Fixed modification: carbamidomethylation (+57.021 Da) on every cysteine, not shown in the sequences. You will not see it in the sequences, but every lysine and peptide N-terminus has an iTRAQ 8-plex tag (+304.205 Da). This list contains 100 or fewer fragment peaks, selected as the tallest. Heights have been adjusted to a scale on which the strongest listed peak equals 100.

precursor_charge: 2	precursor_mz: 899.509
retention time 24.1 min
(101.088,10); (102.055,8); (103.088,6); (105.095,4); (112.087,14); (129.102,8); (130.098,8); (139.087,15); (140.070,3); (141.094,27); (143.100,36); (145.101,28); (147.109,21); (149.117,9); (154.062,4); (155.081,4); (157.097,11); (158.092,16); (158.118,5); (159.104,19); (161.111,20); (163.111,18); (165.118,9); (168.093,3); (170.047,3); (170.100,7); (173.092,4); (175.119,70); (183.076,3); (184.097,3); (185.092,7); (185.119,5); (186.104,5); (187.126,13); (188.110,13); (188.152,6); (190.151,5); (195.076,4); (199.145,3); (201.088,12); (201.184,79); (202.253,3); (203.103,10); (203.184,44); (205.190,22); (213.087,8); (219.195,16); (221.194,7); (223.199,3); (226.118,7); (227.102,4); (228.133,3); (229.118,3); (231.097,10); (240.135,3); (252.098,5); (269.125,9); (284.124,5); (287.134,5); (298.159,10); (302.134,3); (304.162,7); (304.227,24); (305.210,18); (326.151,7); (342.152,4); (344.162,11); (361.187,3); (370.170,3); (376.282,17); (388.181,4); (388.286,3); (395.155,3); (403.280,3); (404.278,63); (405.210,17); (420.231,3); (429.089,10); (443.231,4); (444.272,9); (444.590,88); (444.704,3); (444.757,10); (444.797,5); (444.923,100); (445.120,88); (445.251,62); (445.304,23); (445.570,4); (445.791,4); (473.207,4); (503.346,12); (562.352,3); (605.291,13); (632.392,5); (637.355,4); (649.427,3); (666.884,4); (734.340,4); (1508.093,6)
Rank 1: VVEKEAETER
Confidence in the match: 0.99
PTMs: only the fixed ones; Theoretical neutral mass: 1797.0094 Da; Intensity explained: 20%; Bond coverage: 8 of 9; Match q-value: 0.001; Order taken from the database: A6-E7
Peak identities: 175.119 y1 | 304.162 y2 | 405.210 y3 | 605.291 y5 | 734.340 y6 | 404.278 b1 | 503.346 b2 | 632.392 b3 | 158.092 y1-NH3 | 287.134 y2-NH3 | 388.181 y3-NH3 | 376.282 a1 | 102.055 imm(E) | 112.087 imm(R-NH3) | 305.210 cleaved tag

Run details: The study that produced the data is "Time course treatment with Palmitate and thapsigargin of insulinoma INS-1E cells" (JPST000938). The analysed material came from Rattus rattus. Conditions of this sample: material: INS-1E insulinoma cells; strain: INS-1E. Proteolytic enzyme: trypsin. Measured on LTQ Orbitrap Velos (HCD).